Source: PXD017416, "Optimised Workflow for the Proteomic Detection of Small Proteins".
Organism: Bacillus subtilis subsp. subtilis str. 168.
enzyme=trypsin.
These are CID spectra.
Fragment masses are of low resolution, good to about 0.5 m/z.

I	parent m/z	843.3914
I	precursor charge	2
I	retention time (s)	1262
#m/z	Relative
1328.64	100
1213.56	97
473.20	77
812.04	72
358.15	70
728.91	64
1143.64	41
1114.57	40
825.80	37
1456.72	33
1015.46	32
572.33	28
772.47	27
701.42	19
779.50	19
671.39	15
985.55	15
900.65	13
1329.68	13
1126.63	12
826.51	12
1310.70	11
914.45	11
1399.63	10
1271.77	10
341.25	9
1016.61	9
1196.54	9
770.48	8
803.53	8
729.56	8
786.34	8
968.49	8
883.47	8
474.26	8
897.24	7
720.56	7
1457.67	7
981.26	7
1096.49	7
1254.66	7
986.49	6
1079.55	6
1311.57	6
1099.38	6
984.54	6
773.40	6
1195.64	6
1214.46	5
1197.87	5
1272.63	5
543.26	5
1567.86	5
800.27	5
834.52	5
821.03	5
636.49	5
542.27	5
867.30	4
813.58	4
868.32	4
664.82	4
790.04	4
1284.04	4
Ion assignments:
mz,ion
473.20,y4
572.33,y5
701.42,y6
772.47,y7
900.65,y8
1015.46,y9
1143.64,y10
1271.77,y11
636.49,y11 2+
1328.64,y12
664.82,y12 2+
1399.63,y13
1456.72,y14
728.91,y14 2+
779.50,y15 2+
543.26,b6
671.39,b7
786.34,b8
914.45,b9
985.55,b10
1114.57,b11
1213.56,b12
883.47,y8-NH3
1126.63,y10-NH3
1254.66,y11-NH3
770.48,y15-H2O 2+
968.49,b10-NH3
1096.49,b11-H2O
1195.64,b12-H2O
1196.54,b12-NH3
341.25,y3-NH3 or b4-NH3
358.15,b4 or y3
1310.70,y12-H2O or b13-H2O
834.52,precursor-H2O 2+
474.26,y4 iso1
773.40,y7 iso1
986.49,b10 iso1
1016.61,y9 iso1
1214.46,b12 iso1
1272.63,y11 iso1
1329.68,y12 iso1
1457.67,y14 iso1
Matches:
1) (cam)-ATGAGQQDQAEVDPNK: 80%
Precursor neutral mass: 1684.768 Da